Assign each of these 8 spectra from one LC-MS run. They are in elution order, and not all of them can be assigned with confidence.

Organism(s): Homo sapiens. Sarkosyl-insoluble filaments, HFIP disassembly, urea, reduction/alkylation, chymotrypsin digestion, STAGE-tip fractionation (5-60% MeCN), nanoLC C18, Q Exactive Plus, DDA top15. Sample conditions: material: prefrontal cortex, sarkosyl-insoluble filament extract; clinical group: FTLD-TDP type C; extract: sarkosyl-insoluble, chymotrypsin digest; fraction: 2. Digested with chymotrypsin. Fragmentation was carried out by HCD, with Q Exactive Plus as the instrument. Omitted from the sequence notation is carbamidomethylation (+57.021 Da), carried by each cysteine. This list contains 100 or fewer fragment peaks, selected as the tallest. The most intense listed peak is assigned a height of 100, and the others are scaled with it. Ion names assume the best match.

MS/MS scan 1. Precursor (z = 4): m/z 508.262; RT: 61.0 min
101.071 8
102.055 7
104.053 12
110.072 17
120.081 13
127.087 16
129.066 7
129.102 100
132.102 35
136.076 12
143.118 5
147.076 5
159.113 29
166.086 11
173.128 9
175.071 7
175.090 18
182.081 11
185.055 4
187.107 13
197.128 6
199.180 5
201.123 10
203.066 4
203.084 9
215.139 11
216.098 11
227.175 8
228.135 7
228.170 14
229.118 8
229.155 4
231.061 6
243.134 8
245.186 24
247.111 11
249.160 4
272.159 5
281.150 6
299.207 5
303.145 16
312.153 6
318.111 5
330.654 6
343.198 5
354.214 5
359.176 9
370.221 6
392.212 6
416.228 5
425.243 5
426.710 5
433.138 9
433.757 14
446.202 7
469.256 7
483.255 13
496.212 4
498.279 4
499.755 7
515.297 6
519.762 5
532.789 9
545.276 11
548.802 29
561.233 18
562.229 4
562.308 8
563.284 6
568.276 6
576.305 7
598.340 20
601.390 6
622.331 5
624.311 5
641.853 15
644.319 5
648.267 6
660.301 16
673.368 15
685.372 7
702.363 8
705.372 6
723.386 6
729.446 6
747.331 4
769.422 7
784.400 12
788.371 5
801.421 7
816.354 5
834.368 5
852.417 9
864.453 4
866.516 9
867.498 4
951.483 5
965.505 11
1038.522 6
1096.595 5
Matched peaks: 132.102 -> y1, 245.186 -> y2, 601.390 -> y5, 729.446 -> y6, 866.516 -> y7, 433.757 -> y7^2, 498.279 -> y8^2, 1096.595 -> y9, 548.802 -> y9^2, 598.340 -> y10^2, 641.853 -> y11^2, 685.372 -> y12^2, 228.170 -> b2, 299.207 -> b3, 545.276 -> b5, 660.301 -> b6, 330.654 -> b6^2, 747.331 -> b7, 834.368 -> b8, 227.175 -> y2-H2O, 425.243 -> y7-NH3^2, 816.354 -> b8-H2O, 318.111 -> internal AMD, 433.138 -> internal AMDD, 496.212 -> internal TEHQ, 101.071 -> Q immonium, 102.055 -> E immonium, 104.053 -> M immonium, 110.072 -> H immonium
Proposed sequence: VKAMDDSSVTEHQKVELL isolated at M+1
Probability correct: 99%
Molecular formula: C86H145N23O31S
Monoisotopic mass: 2028.0198 Da
Matched intensity: 32%

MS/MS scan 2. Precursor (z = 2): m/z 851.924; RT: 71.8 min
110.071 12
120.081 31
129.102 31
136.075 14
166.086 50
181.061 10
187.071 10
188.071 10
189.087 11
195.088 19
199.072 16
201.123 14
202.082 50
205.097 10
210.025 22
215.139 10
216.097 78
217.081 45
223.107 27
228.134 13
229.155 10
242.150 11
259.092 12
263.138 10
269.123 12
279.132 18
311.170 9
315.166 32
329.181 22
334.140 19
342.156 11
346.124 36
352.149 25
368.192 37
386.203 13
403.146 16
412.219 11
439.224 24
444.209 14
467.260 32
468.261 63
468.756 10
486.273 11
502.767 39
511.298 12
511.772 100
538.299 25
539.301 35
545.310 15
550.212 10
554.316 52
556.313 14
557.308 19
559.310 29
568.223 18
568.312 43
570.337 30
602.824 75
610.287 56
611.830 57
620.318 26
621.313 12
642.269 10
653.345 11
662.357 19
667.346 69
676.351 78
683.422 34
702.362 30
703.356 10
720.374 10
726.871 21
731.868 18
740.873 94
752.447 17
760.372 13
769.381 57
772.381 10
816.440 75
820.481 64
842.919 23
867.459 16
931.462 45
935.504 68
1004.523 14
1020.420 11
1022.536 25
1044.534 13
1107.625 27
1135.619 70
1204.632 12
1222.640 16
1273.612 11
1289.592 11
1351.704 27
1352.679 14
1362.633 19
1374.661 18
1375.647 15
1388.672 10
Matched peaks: 166.086 -> y1, 223.107 -> y2, 352.149 -> y3, 568.223 -> y5, 1020.420 -> y9, 1388.672 -> y12, 202.082 -> b2, 315.166 -> b3, 570.337 -> b5, 683.422 -> b6, 820.481 -> b7, 935.504 -> b8, 468.261 -> b8^2, 1022.536 -> b9, 511.772 -> b9^2, 1135.619 -> b10, 568.312 -> b10^2, 1222.640 -> b11, 611.830 -> b11^2, 1351.704 -> b12, 676.351 -> b12^2, 740.873 -> b13^2, 769.381 -> b14^2, 205.097 -> y2-H2O, 334.140 -> y3-H2O, 550.212 -> y5-H2O, 1004.523 -> b9-H2O, 502.767 -> b9-H2O^2, 559.310 -> b10-H2O^2, 1204.632 -> b11-H2O, 602.824 -> b11-H2O^2, 667.346 -> b12-H2O^2, 731.868 -> b13-H2O^2, 760.372 -> b14-H2O^2, 1107.625 -> a10, 842.919 -> precursor-H2O^2, 187.071 -> internal EG, 189.087 -> internal SE-CO, 199.072 -> internal SE-H2O, 201.123 -> internal SI, 217.081 -> internal SE, 228.134 -> internal NI, 259.092 -> internal EE, 346.124 -> internal SEE, 403.146 -> internal SEEG, 110.071 -> H immonium, 120.081 -> F immonium
Proposed sequence: SNIVRLHDSISEEGF
Probability correct: 99%
Molecular formula: C73H115N21O26
Monoisotopic mass: 1701.8322 Da
Matched intensity: 60%

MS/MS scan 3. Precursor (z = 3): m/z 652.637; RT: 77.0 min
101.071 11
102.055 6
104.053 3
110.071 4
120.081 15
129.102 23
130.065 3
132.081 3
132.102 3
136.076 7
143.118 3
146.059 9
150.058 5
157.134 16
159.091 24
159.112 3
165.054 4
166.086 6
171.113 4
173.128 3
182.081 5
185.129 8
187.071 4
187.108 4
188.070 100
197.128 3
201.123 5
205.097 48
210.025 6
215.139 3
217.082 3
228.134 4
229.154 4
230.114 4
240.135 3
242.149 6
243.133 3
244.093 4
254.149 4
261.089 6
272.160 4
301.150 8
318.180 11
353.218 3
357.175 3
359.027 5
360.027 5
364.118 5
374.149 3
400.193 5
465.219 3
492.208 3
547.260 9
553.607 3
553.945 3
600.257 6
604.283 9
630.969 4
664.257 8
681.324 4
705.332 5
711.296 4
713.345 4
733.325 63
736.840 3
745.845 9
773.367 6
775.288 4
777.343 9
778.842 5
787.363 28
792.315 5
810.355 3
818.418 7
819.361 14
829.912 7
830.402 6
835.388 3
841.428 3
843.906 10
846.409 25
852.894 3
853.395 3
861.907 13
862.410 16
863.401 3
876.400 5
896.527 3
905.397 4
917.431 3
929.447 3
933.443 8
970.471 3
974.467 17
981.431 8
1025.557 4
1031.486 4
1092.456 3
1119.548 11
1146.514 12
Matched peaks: 205.097 -> y1, 318.180 -> y2, 465.219 -> y3, 981.431 -> y8, 400.193 -> b3, 547.260 -> b4, 604.283 -> b5, 733.325 -> b6, 846.409 -> b7, 974.467 -> b8, 1031.486 -> b9, 1146.514 -> b10, 681.324 -> b12^2, 745.845 -> b13^2, 819.361 -> b14^2, 917.431 -> y8-CH4SO, 1092.456 -> y9-NH3, 736.840 -> b13-H2O^2, 810.355 -> b14-H2O^2, 705.332 -> a6, 818.418 -> a7, 630.969 -> precursor-CH4SO^3, 301.150 -> internal GDK, 364.118 -> internal SEM[Oxidation], 492.208 -> internal KSEM[Oxidation], 101.071 -> Q immonium, 102.055 -> E immonium, 104.053 -> M immonium, 120.081 -> F immonium, 159.091 -> W immonium
Proposed sequence: RNEFGEIQGDKSEM[Oxidation]IW isolated at M+1
Probability correct: 99%
Molecular formula: C84H127N23O29S
Monoisotopic mass: 1953.8891 Da
Matched intensity: 41%

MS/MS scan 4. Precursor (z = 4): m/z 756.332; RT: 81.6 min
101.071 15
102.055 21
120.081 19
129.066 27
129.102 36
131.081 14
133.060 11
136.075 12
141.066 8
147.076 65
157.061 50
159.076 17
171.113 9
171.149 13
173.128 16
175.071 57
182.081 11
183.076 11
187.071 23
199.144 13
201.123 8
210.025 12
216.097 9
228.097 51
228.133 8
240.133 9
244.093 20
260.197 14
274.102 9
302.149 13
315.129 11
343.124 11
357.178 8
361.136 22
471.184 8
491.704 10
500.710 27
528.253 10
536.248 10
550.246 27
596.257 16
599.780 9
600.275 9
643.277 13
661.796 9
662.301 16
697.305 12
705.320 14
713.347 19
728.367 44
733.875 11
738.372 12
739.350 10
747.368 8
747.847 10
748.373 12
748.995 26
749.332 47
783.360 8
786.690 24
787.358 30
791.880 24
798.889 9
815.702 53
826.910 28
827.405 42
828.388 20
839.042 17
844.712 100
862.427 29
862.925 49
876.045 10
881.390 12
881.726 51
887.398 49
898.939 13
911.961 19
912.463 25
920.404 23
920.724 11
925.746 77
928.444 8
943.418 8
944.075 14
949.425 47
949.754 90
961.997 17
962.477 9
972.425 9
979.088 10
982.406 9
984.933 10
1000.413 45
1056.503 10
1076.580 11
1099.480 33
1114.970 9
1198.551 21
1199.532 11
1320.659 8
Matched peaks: 182.081 -> y1, 713.347 -> y5, 357.178 -> y5^2, 550.246 -> y8^2, 791.880 -> y12^2, 528.253 -> y12^3, 928.444 -> y15^2, 662.301 -> y16^3, 705.320 -> y17^3, 748.995 -> y18^3, 786.690 -> y19^3, 815.702 -> y20^3, 844.712 -> y21^3, 887.398 -> y22^3, 925.746 -> y23^3, 949.425 -> y24^3, 175.071 -> b2, 361.136 -> b4, 783.360 -> y12-NH3^2, 157.061 -> b2-H2O, 228.097 -> b3-H2O, 343.124 -> b4-H2O, 471.184 -> b5-H2O, 147.076 -> a2, 274.102 -> internal SAD, 315.129 -> internal ADQ, 101.071 -> Q immonium, 102.055 -> E immonium, 136.075 -> Y immonium, 749.332 -> y18^3 M+1, 949.754 -> y24^3 M+1
Proposed sequence: SSADQSSLMEESADQAQRRDDMLRMY isolated at M+2
Probability correct: 95%
Molecular formula: C119H194N38O48S3
Monoisotopic mass: 3019.3070 Da
Matched intensity: 46%

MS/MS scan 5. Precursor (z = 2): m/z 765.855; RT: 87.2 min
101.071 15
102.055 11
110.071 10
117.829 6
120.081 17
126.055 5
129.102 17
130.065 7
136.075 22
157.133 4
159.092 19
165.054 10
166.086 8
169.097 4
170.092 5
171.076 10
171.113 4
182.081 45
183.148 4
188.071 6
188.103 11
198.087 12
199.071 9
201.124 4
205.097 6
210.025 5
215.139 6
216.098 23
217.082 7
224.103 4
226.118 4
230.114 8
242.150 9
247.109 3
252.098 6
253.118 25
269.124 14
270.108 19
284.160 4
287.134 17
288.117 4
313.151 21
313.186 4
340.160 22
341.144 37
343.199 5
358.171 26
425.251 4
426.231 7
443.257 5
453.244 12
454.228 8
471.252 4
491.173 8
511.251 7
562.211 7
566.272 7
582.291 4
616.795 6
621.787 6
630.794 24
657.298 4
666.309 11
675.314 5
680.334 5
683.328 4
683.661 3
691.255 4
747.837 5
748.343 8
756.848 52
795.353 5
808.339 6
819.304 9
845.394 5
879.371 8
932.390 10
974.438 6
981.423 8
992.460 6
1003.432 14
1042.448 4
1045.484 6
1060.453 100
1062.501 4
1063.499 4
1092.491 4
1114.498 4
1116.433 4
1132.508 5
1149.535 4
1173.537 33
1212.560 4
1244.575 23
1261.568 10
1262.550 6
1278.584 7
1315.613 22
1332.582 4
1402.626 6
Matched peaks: none made
Proposed sequence: unassigned

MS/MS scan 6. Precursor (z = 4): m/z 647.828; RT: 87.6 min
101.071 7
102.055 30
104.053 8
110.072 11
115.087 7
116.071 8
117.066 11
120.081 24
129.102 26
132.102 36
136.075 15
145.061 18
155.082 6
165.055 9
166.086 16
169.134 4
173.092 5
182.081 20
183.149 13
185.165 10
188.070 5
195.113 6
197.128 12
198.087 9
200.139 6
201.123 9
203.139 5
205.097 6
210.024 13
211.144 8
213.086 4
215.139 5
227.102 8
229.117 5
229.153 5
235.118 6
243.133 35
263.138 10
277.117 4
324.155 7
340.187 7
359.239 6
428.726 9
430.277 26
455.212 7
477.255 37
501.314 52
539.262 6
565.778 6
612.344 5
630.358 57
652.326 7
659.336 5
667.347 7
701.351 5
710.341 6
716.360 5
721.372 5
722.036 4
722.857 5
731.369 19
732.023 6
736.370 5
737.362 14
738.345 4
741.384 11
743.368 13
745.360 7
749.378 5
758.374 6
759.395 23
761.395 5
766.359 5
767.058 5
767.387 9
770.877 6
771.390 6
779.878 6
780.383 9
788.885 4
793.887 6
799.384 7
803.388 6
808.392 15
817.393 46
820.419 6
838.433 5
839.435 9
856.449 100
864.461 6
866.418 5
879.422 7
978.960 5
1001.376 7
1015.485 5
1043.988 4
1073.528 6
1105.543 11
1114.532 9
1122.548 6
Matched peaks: 132.102 -> y1, 203.139 -> y2, 359.239 -> y3, 430.277 -> y4, 501.314 -> y5, 630.358 -> y6, 759.395 -> y7, 856.449 -> y8, 428.726 -> y8^2, 477.255 -> y9^2, 145.061 -> b2, 879.422 -> b9, 1122.548 -> b11, 731.369 -> b14^2, 788.885 -> b15^2, 817.393 -> b16^2, 978.960 -> b19^2, 1114.532 -> b22^2, 612.344 -> y6-H2O, 741.384 -> y7-H2O, 838.433 -> y8-H2O, 839.435 -> y8-NH3, 198.087 -> b3-H2O, 722.857 -> b14-NH3^2, 779.878 -> b15-H2O^2, 808.392 -> b16-H2O^2, 117.066 -> a2, 155.082 -> internal GP, 183.149 -> internal PL-CO, 195.113 -> internal PP, 211.144 -> internal PL, 213.086 -> internal DP, 215.139 -> internal LE-CO, 227.102 -> internal PE, 243.133 -> internal LE, 324.155 -> internal PPE, 340.187 -> internal PLE, 455.212 -> internal DPLE, 102.055 -> E immonium, 110.072 -> H immonium, 780.383 -> b15-H2O^2 M+1
Proposed sequence: GSADNIAHLKDPLEDGPPEEAARAL isolated at M+2
Probability correct: 99%
Molecular formula: C110H176N32O40
Monoisotopic mass: 2585.2722 Da
Matched intensity: 60%

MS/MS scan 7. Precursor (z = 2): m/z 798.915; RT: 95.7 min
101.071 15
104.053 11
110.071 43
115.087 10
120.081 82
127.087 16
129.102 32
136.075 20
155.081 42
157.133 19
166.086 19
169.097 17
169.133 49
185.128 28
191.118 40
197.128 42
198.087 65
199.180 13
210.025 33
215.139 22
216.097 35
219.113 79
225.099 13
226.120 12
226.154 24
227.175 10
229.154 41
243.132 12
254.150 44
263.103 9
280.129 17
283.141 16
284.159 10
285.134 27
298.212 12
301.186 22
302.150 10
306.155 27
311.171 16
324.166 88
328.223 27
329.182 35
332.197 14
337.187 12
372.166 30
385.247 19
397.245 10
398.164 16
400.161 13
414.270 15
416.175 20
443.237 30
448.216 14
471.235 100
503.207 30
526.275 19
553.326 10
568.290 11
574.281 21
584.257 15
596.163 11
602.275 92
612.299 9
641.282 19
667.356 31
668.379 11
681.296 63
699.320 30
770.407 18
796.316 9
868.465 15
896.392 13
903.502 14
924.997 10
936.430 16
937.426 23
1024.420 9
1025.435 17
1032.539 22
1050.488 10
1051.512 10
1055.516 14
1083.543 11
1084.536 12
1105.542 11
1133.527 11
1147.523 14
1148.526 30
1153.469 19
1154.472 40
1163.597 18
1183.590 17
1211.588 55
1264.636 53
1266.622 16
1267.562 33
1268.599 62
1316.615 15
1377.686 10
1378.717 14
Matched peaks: 328.223 -> y3, 385.247 -> y4, 903.502 -> y8, 1032.539 -> y9, 1163.597 -> y10, 1264.636 -> y11, 219.113 -> b2, 332.197 -> b3, 1083.543 -> b9, 1211.588 -> b10, 1268.599 -> b11, 191.118 -> a2, 1183.590 -> a10, 254.150 -> internal GPV, 283.141 -> internal QGP, 101.071 -> Q immonium, 104.053 -> M immonium, 120.081 -> F immonium
Proposed sequence: FAITMERSFQGPVL isolated at M+1
Probability correct: 99%
Molecular formula: C73H114N18O20S
Monoisotopic mass: 1594.8177 Da
Matched intensity: 24%

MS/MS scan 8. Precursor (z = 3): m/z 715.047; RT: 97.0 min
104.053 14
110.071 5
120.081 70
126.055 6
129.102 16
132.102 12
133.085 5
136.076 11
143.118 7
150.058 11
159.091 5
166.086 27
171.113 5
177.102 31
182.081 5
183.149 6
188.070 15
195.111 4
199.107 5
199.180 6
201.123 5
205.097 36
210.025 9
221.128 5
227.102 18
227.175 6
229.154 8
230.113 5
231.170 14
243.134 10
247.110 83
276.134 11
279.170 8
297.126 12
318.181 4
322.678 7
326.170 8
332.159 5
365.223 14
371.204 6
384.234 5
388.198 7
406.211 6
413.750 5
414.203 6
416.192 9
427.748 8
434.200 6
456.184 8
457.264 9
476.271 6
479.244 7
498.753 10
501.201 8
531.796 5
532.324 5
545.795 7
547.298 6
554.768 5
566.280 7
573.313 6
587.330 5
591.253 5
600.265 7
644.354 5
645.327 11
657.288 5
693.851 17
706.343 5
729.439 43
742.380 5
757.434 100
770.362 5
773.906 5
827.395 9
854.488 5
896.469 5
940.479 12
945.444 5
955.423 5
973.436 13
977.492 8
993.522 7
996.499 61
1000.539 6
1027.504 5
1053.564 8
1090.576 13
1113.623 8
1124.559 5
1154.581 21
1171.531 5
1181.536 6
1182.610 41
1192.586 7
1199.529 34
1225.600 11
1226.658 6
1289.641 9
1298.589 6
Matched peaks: 166.086 -> y1, 297.126 -> y2, 1192.586 -> y10, 1289.641 -> y11, 645.327 -> y11^2, 693.851 -> y12^2, 171.113 -> b2, 384.234 -> b4, 547.298 -> b5, 644.354 -> b6, 322.678 -> b6^2, 757.434 -> b7, 854.488 -> b8, 427.748 -> b8^2, 476.271 -> b9^2, 573.313 -> b11-H2O^2, 143.118 -> a2, 729.439 -> a7, 104.053 -> M immonium, 120.081 -> F immonium, 136.076 -> Y immonium
Proposed sequence: AVGRYPIPPPDAKELELMF
Probability correct: 99%
Molecular formula: C100H155N23O27S
Monoisotopic mass: 2142.1183 Da
Matched intensity: 31%